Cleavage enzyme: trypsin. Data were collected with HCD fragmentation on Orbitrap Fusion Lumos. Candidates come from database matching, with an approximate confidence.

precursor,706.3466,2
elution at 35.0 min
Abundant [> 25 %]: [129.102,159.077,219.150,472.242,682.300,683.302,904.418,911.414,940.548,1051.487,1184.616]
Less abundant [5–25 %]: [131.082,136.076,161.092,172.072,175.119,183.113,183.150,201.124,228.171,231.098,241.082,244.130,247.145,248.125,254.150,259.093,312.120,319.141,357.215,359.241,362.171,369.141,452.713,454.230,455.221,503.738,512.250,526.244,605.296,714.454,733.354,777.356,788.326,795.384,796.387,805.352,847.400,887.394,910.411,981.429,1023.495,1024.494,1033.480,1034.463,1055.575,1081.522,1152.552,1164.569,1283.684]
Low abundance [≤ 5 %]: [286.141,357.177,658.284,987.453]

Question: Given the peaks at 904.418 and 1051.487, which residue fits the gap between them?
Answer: For a gap of 147.069, the match is phenylalanine (F), with residue mass 147.068.

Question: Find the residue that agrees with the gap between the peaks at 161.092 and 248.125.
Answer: The spacing of 87.033 matches serine (S), whose residue mass is 87.032.

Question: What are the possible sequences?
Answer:
* VFDKDQNGFISAA (99%)

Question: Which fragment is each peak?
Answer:
161.092,y2
248.125,y3
247.145,b2
362.171,b3
605.296,b5
733.354,b6
847.400,b7
904.418,b8
452.713,b8²⁺
1051.487,b9
526.244,b9²⁺
1164.569,b10
887.394,b8-NH3
1033.480,b9-H2O
1034.463,b9-NH3
219.150,a2
1023.495,a9
319.141,int NGF
1024.494,a9 13C

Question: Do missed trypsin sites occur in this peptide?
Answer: The number of missed sites is 1: after K4.

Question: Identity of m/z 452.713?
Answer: The peak at m/z 452.713 belongs to b8²⁺, i.e. the first 8 residues (VFDKDQNG), charge 2+.

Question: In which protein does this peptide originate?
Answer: Calmodulin-1 (CAM1, P0DH95), residues 92 to 104 (not unique: other genes encoding it, 9).